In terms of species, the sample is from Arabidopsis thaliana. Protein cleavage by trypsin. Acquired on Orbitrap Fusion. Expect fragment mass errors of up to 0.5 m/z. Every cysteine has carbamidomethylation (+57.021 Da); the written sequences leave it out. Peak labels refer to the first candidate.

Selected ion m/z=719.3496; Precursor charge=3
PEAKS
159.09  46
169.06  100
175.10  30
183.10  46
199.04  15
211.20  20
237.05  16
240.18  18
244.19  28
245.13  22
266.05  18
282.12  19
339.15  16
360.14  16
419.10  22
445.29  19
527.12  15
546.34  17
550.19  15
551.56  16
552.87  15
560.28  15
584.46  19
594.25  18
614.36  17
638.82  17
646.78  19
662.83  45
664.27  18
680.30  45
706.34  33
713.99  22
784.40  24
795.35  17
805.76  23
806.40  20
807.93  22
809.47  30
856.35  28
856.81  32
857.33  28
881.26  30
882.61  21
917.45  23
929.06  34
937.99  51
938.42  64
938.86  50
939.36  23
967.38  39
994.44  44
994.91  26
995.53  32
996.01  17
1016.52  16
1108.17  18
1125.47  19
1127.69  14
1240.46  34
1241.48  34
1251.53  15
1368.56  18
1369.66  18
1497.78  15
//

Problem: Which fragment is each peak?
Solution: 169.06 [b2], 938.42 [y16++], 680.30 [y5], 994.44 [y17++], 967.38 [y8], 929.06 [y16-H2O++], 1240.46 [y11], 856.81 [y15++], 175.10 [y1], 809.47 [y6], 805.76 [y14++], 419.10 [y3], 282.12 [b3], 445.29 [b4], 1125.47 [y10], 1369.66 [y12 13C], 1368.56 [y12], 546.34 [b5], 638.82 [b12++], 1497.78 [y13]

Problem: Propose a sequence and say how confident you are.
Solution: APIYTIEKDGTSAETCMIR
How sure: 99%